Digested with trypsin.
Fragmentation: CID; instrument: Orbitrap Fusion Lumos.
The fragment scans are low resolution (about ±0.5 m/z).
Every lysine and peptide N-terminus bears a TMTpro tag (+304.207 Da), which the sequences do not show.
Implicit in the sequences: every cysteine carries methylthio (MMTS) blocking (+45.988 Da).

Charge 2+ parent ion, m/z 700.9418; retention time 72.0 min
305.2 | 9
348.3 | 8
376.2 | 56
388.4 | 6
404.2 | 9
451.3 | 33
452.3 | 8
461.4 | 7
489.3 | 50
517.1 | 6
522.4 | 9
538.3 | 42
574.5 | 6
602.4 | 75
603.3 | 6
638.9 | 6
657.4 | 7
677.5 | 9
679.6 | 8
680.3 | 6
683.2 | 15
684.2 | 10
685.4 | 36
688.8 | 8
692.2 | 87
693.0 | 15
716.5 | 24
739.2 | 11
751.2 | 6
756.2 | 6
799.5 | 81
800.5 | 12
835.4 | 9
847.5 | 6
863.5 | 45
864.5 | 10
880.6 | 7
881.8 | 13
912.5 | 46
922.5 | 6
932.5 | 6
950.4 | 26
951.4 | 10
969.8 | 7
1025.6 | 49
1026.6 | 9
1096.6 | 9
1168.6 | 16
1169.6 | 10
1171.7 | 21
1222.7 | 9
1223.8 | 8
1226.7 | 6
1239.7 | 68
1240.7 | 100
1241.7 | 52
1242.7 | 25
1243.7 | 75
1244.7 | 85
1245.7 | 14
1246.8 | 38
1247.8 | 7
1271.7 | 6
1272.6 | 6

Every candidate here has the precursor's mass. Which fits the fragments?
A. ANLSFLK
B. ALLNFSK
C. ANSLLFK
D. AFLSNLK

B

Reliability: 99%
Peak assignments: 451.3 -> y1, 538.3 -> y2, 685.4 -> y3, 799.5 -> y4, 912.5 -> y5, 1025.6 -> y6, 376.2 -> b1, 489.3 -> b2, 602.4 -> b3, 716.5 -> b4, 863.5 -> b5, 950.4 -> b6, 932.5 -> b6-H2O, 348.3 -> a1, 461.4 -> a2, 574.5 -> a3, 922.5 -> a6, 692.2 -> precursor-H2O(2+), 452.3 -> y1+i, 603.3 -> b3+i, 800.5 -> y4+i, 864.5 -> b5+i, 951.4 -> b6+i, 1026.6 -> y6+i